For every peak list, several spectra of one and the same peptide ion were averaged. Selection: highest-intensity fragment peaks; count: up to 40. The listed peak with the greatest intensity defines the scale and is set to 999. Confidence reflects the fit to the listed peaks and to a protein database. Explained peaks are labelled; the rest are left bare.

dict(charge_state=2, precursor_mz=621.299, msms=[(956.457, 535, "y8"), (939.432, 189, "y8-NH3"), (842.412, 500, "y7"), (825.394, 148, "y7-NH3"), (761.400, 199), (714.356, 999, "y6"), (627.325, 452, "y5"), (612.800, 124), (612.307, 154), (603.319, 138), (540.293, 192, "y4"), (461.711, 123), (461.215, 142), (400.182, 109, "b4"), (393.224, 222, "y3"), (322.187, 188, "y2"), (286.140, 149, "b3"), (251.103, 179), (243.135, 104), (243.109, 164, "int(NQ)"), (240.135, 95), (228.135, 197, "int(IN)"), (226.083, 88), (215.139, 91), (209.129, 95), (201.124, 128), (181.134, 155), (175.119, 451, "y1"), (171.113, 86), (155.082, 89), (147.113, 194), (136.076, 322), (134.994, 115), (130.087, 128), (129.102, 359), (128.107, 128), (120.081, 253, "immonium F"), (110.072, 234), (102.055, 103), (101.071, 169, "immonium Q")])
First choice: GDINQSSFAFR [very strong, 99%]
Modified residues: none | Monoisotopic mass: 1240.5836 Da | Matched intensity: 58%

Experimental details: Source species: Escherichia coli. Fragmentation was done with HCD.